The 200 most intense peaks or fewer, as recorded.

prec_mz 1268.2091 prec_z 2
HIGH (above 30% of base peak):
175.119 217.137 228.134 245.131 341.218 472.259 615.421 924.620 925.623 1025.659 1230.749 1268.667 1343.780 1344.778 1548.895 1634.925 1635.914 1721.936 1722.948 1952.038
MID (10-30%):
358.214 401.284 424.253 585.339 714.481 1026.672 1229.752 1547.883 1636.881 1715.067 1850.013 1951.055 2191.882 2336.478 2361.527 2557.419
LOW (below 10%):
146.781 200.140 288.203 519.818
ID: MILNLTQSSGFNGFTPLVTLLLR
Reliability: almost certain, 99%
Not ruled out: nothing close
Modified residues: none
Molecular formula: C116H191N29O32S
Intensity explained: 82%
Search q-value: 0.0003
Organism: Homo sapiens
Measured neutral mass: 2534.404 Da
Order not fixed by the main ion series: M1-I2, G10-F11, G13-F14, P16-L17, T19-L20
Peaks accounted for:
  175.119 y1
  200.140 internal LN-CO
  217.137 a2
  228.134 internal LN
  245.131 b2
  288.203 y2
  341.218 internal ILN
  358.214 b3
  401.284 y3
  472.259 b4
  585.339 b5
  615.421 y5
  714.481 y6
  924.620 y8
  925.623 y8 isotope
  1025.659 y9
  1229.752 y11
  1230.749 y11 isotope
  1343.780 y12
  1344.778 y12 isotope
  1547.883 y14
  1548.895 y14 isotope
  1634.925 y15
  1721.936 y16
  1722.948 y16 isotope
  1850.013 y17
  1951.055 y18

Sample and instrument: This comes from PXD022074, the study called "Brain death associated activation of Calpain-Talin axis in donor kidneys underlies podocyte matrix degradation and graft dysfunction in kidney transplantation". Sample organism: Homo sapiens. The sample: run type: fraction series; material: kidney cortex biopsy, pooled; fraction: gel slice 03. Digestion enzyme: trypsin. MS/MS acquired on Q Exactive HF.